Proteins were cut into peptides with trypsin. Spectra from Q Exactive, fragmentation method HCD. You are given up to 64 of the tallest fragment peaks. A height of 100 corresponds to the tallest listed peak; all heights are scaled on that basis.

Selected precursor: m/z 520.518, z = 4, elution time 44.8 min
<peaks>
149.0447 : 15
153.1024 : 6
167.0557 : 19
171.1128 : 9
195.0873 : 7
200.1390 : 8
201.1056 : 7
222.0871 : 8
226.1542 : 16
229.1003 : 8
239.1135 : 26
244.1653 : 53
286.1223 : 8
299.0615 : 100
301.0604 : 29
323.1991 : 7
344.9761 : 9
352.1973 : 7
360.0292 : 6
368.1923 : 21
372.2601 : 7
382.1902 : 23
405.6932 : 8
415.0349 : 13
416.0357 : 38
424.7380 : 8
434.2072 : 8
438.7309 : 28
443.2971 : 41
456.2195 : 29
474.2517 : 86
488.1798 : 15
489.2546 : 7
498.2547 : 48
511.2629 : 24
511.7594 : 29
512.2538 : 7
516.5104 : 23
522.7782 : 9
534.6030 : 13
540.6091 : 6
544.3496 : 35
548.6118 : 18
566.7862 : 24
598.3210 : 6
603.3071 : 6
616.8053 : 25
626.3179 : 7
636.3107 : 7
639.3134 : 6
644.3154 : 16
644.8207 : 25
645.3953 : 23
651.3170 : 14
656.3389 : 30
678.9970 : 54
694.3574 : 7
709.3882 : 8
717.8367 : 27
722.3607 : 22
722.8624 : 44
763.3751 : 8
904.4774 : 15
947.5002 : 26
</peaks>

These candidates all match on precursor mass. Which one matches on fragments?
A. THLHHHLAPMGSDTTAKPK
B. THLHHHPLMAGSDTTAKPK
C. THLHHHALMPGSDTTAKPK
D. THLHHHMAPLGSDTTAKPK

Candidate A. b and y ion matches: 20 for A, 15 for B, 18 for C and 15 for D.

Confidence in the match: firm, 99%
Fragment annotation:
- y2-18, 226.1542
- b2, 239.1135
- y2, 244.1653
- int PMG, 286.1223
- y6(2+), 323.1991
- b3, 352.1973
- y3, 372.2601
- b6(2+), 382.1902
- b7(2+), 438.7309
- y4, 443.2971
- b8(2+), 474.2517
- int PMGSD, 488.1798
- b4, 489.2546
- b9(2+), 522.7782
- y5, 544.3496
- y11(2+), 566.7862
- a5, 598.3210
- b11(2+), 616.8053
- b5, 626.3179
- y6, 645.3953
- b12-18(2+), 651.3170
- b13(2+), 717.8367
- b6, 763.3751
- y9, 904.4774
- b8, 947.5002